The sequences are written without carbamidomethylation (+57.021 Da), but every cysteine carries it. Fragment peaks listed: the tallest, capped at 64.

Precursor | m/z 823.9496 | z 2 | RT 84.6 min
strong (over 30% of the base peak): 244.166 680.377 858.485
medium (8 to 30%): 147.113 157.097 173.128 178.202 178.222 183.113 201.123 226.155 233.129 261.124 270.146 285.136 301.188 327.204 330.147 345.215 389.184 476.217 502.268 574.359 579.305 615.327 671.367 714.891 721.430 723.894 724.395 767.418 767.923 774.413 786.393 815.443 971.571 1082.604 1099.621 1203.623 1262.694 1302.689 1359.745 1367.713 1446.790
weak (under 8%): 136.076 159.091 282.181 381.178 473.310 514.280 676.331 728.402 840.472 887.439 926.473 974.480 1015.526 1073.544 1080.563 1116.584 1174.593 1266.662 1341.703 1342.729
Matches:
1. VTSPYQIHFTKTPK | very high
Bond coverage: 13 of 13 | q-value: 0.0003 | Cleavage: one end was not made by the enzyme
Fragment ions: Y immonium at 136.076, y1 at 147.113, a2 at 173.128, b2-H2O at 183.113, b2 at 201.123, y2-H2O at 226.155, internal-PY-CO at 233.129, y2 at 244.166, internal-PY at 261.124, b3-H2O at 270.146, internal-HF at 285.136, y3-H2O at 327.204, y3 at 345.215, internal-PYQ at 389.184, y4 at 473.310, internal-SPYQ at 476.217, internal-PYQI at 502.268, internal-HFTK at 514.280, y5 at 574.359, y11-H2O++ at 671.367, b6 at 676.331, y11++ at 680.377, y12-H2O++ at 714.891, y6 at 721.430, y12++ at 723.894, y12++ iso1 at 724.395, y13++ at 774.413, internal-PYQIHF at 786.393, precursor-NH3++ at 815.443, y7-H2O at 840.472, y7 at 858.485, b8 at 926.473, y8 at 971.571, b9 at 1073.544, y9-NH3 at 1082.604, y9 at 1099.621, b10 at 1174.593, y10 at 1262.694, b11 at 1302.689, y11-NH3 at 1342.729, y11 at 1359.745, y12 at 1446.790

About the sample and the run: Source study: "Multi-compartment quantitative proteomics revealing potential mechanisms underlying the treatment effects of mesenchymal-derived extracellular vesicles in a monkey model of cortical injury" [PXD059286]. Origin (species): Macaca mulatta. Experimental condition: material: depleted plasma; health: cortical injury of primary motor cortex; time: 14 days after injury (before second infusion). The protease used was trypsin. For these measurements the instrument was Orbitrap Fusion Lumos and fragmentation was done by HCD.